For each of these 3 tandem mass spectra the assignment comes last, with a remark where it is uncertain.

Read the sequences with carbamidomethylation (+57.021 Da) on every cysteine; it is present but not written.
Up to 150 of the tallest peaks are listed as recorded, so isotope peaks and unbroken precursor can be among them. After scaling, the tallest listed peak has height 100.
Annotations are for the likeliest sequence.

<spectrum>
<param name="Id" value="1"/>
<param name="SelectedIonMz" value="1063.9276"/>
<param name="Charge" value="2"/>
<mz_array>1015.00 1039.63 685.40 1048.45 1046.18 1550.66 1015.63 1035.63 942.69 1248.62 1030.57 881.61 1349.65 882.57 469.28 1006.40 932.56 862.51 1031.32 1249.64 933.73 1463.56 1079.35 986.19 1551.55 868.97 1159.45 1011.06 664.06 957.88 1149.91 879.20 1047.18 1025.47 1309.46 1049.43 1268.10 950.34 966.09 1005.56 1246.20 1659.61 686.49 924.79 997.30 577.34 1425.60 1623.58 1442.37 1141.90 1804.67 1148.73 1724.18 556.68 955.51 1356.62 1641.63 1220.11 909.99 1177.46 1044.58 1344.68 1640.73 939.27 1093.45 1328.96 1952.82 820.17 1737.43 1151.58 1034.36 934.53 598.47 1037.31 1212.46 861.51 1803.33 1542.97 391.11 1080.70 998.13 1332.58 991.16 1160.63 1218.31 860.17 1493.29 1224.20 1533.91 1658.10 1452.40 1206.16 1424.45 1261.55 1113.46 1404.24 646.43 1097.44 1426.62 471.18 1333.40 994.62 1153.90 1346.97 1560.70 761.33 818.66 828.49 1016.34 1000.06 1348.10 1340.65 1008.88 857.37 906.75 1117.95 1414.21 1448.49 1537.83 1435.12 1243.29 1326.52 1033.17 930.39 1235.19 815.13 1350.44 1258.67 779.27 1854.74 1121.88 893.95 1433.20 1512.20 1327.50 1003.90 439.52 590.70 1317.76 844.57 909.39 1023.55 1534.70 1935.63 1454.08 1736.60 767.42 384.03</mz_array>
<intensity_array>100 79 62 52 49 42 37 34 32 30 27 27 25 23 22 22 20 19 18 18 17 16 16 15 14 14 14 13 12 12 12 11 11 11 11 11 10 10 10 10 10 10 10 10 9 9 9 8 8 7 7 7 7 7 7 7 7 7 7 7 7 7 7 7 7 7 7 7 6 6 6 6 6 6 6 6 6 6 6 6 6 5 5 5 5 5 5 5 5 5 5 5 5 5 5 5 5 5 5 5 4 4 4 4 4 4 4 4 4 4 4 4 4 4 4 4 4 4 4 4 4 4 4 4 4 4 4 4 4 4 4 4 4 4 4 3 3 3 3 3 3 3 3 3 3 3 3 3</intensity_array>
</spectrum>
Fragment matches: y3 (469.28), y4 (598.47), y5 (685.40), y7 (881.61), y8 (1048.45), y9 (1177.46), y10 (1248.62), y11 (1349.65), y12 (1463.56), y13 (1550.66), y14(2+) (868.97), y15(2+) (942.69), y16(2+) (1006.40), b3 (391.11), b4 (577.34), b7 (879.20), b16 (1952.82), y8-H2O (1030.57), y9-H2O (1159.45), y11-NH3 (1332.58), b5-H2O (646.43), b6-NH3 (761.33), b7-H2O (861.51), b7-NH3 (862.51), b8-H2O (932.56), b11-NH3 (1326.52), b12-H3PO4 (1344.68), b12-NH3 (1425.60), b14-H3PO4 (1560.70), b14-H2O (1640.73), b15-NH3 (1804.67), b16-H3PO4 (1854.74), b8 or y8-H3PO4 (950.34), b9 or y9-H3PO4 (1079.35), precursor-H3PO4(2+) (1015.00), y5 isotope (686.49), y8 isotope (1049.43), y10 isotope (1249.64), b11-NH3 isotope (1327.50), y11-NH3 isotope (1333.40), b12-NH3 isotope (1426.62), y13 isotope (1551.55)
Putative IDs:
- DQFWSNTAES(ph)PVSEYMR - 99%
Modified residues: phosphorylation on S10; Precursor error: -2.2 ppm; Matched intensity: 46%; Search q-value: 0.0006

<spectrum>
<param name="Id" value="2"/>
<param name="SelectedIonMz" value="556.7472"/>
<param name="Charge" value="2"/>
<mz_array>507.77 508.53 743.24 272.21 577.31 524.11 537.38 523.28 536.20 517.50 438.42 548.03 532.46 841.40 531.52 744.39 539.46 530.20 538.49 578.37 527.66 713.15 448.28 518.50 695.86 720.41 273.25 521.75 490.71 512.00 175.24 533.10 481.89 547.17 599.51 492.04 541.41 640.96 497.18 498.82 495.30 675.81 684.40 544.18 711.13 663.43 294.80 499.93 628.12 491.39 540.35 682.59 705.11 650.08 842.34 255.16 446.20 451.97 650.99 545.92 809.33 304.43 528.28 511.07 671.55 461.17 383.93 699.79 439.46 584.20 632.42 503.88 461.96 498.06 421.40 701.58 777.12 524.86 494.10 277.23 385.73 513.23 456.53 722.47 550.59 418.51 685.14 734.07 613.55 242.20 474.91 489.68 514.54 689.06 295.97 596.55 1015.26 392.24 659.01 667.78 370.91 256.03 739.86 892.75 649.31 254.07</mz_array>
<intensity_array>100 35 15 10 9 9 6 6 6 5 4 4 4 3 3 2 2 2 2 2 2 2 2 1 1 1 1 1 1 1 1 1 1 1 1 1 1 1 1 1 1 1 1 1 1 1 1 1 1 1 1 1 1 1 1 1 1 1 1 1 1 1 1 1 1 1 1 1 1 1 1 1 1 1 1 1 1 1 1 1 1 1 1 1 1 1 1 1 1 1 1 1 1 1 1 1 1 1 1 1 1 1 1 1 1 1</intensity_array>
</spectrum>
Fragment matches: y2 (272.21), y4 (536.20), b5 (577.31), b7 (841.40), y4-H3PO4 (438.42), b7-H3PO4 (743.24), precursor-H3PO4(2+) (507.77), y4-H3PO4 isotope (439.46), b5 isotope (578.37), b7-H3PO4 isotope (744.39), b7 isotope (842.34)
Putative IDs:
- FRSGEPS(ph)PR - 98%
Modified residues: phosphorylation on S7; Precursor error: -1.2 ppm; Matched intensity: 53%; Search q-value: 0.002

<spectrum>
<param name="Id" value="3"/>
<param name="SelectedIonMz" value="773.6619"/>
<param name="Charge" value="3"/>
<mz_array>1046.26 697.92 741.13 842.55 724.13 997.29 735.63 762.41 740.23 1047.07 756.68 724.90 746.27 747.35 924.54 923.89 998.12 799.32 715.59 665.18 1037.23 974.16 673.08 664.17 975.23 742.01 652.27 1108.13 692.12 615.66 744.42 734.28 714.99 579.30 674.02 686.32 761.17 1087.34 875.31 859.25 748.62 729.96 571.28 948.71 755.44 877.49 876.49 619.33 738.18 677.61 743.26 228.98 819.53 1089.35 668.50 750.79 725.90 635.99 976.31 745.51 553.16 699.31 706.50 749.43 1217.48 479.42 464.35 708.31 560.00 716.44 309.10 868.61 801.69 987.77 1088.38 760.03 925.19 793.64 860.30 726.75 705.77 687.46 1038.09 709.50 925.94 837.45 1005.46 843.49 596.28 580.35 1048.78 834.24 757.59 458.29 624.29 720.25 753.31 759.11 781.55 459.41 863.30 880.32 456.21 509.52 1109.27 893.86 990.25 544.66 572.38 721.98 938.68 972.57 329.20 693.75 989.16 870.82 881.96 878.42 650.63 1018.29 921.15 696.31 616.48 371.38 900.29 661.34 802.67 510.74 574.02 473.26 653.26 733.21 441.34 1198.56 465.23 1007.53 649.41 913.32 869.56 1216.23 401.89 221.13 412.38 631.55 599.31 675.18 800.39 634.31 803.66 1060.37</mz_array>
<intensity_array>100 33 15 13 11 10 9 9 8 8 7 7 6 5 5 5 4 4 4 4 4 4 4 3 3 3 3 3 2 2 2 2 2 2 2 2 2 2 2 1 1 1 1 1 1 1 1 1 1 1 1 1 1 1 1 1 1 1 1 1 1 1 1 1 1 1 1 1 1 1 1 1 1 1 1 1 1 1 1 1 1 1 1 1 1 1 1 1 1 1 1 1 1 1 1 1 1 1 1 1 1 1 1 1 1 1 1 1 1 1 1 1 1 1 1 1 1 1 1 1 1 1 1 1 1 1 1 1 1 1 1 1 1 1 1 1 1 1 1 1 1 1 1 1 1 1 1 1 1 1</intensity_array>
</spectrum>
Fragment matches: y15(2+) (842.55), y16(2+) (923.89), y17(2+) (997.29), y18(2+) (1046.26), y18(3+) (697.92), y19(3+) (735.63)
Putative IDs:
- NNPFYSNEY(ph)ATTDRSGAGFK - 30%
- NNPFYSNEYATTDRS(ph)GAGFK - 30%
- NNPFYSNEYATT(ph)DRSGAGFK - 15%
- NNPFYSNEYAT(ph)TDRSGAGFK - 10%
Same sequence; the site is what is uncertain.

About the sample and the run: The sample material stems from Arabidopsis thaliana. Proteins were digested with trypsin. Mass spectrometer used: LTQ Orbitrap. The fragment scans are low resolution (about ±0.5 m/z).